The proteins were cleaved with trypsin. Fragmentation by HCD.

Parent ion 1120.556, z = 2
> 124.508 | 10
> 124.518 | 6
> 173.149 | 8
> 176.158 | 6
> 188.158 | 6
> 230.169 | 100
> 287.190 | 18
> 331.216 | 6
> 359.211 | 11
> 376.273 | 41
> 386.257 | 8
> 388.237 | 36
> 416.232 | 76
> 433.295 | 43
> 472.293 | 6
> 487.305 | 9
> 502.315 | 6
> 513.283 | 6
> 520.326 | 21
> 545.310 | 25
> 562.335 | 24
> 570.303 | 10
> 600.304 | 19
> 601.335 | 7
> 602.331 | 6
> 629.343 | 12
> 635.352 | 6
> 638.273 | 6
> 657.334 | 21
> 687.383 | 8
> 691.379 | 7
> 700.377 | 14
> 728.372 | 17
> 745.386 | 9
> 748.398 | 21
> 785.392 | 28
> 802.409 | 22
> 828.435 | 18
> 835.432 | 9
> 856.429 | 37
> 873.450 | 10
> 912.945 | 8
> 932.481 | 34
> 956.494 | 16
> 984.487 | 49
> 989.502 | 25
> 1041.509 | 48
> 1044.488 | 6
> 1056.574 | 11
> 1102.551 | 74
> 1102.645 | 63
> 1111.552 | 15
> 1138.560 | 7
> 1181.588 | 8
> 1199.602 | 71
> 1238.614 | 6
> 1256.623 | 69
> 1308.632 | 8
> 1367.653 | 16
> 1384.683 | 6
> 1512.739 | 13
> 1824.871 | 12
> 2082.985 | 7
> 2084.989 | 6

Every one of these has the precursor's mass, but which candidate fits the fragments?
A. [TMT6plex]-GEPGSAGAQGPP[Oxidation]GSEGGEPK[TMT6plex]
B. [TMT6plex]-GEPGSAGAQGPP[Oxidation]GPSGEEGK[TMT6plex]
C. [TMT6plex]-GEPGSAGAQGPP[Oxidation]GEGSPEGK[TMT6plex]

The answer is B.

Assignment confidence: fairly high, 90%
Peaks accounted for: 376.273: y1, 433.295: y2, 562.335: y3, 691.379: y4, 748.398: y5, 835.432: y6, 932.481: y7, 989.502: y8, 1102.551: y9, 1199.602: y10, 600.304: y10++, 1256.623: y11, 1384.683: y12, 1512.739: y14, 1824.871: y18, 912.945: y18++, 287.190: b1, 416.232: b2, 513.283: b3, 570.303: b4, 657.334: b5, 728.372: b6, 785.392: b7, 856.429: b8, 984.487: b9, 1041.509: b10, 1138.560: b11, 1308.632: b13, 545.310: y3-NH3, 1181.588: y10-H2O, 1238.614: y11-H2O, 1367.653: y12-NH3, 388.237: a2, 629.343: a5, 700.377: a6, 828.435: a8, 956.494: a9, 1111.552: p-H2O++, 230.169: tag ion